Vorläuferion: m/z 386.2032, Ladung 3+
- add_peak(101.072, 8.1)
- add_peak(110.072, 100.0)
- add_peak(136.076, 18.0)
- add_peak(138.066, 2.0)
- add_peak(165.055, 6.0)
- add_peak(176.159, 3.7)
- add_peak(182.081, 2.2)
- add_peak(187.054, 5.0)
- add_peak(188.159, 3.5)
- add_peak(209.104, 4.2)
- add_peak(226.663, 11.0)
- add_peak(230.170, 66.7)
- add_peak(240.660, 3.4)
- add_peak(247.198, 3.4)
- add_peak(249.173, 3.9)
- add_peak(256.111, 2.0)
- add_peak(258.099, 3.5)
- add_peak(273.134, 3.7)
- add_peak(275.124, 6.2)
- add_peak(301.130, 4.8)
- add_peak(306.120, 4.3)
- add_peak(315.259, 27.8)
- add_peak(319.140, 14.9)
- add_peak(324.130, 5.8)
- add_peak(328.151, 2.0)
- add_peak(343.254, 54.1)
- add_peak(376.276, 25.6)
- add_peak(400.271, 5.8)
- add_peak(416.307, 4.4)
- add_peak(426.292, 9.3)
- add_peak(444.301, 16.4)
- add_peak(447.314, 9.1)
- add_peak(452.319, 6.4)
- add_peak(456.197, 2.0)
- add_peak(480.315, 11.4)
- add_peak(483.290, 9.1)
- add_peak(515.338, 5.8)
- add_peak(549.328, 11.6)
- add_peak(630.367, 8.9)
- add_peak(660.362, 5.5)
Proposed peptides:
1. (tmt)-LTADAHHY: 0.99
PTMs: a TMT 6/10/11-plex tag on the N-terminus
Elemental formula: C49[13C]4H78N13[15N]O15
Calculated mass: 1155.5876 Da
Bond coverage: 7 of 7
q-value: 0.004
Termini: one end was not made by the enzyme
Residues the ladder does not order: none
Fragment ions: imm(H) = 110.072; intact tag = 230.170; b1 = 343.254; a1 = 315.259; imm(Y) = 136.076; b2 = 444.301; y2 = 319.140; b2-H2O = 426.292; b4 = 630.367; internal HH = 275.124; internal DAH = 324.130; b3 = 515.338; y2-H2O = 301.130; a2 = 416.307; internal AH = 209.104; y1 = 182.081; y3 = 456.197

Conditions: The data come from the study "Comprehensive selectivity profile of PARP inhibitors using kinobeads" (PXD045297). The sample originates from Homo sapiens. Sample conditions: material: lysate mix of HEK293, K-562, HepG2 cells and placenta; method: kinobeads pull-down, TMT labelled. Cleavage enzyme: trypsin.